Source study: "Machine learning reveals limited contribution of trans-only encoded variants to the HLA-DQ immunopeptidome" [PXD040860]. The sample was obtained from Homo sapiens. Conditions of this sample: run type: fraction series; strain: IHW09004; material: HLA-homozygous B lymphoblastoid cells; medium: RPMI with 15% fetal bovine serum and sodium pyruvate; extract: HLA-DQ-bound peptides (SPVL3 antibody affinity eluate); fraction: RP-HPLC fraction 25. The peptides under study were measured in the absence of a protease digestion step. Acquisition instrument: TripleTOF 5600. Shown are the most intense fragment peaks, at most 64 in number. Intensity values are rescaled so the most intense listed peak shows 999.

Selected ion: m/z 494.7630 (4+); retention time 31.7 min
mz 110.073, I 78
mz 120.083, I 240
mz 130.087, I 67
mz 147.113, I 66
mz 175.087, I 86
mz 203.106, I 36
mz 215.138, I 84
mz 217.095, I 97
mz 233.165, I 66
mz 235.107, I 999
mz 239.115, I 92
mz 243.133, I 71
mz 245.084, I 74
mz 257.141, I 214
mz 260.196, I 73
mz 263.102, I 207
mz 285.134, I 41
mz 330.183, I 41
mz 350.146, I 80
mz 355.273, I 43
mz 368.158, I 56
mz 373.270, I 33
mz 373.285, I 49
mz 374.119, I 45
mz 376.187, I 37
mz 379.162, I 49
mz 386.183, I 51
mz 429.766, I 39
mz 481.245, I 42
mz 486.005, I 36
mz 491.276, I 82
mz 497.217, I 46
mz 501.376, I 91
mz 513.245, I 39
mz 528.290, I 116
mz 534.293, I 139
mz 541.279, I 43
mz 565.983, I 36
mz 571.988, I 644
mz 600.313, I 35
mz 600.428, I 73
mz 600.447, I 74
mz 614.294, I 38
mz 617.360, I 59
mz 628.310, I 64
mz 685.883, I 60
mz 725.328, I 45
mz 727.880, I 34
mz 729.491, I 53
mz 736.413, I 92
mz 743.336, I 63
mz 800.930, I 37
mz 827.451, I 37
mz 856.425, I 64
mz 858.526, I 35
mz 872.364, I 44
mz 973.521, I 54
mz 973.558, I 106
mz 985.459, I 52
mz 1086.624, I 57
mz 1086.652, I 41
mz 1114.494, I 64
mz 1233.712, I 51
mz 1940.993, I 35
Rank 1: DFLETHFLDEEVKLIK
P(correct): 99%
Other contenders: nothing close
Elemental formula: C92H142N20O28; Intensity explained: 76%; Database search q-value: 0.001; Taxon: Homo sapiens; Order not fixed by the main ion series: D1-F2
Interpreted peaks: y(1)+ +K 147.113, y(2)+ +I 260.196, y(3)+ +L 373.285, y(4)+ +K 501.376, y(5)+ +V 600.447, y(6)+ +E 729.491, y(7)+ +E 858.526, y(7)++ 429.766, y(8)+ +D 973.558, y(9)+ +L 1086.652, y(10)+ +F 1233.712, y(10)++ 617.360, y(11)++ +H 685.883, y(12)++ +T 736.413, y(12)+++ 491.276, y(13)++ +E 800.930, y(13)+++ 534.293, y(14)+++ +L 571.988, b(2)+ +DF 263.102, b(3)+ +L 376.187, b(6)+ +ETH 743.336, y(1)-NH3+ 130.087, y(3)-H2O+ 355.273, b(6)-H2O+ 725.328, a(2)+ 235.107, LE-CO internal 215.138, TH internal 239.115, LE internal 243.133, HF-CO internal 257.141, HF internal 285.134, ETH-H2O internal 350.146, ETH internal 368.158, DEE internal 374.119, THF internal 386.183, LETH internal 481.245, HFLD internal 513.245, immonium H 110.073, immonium F 120.083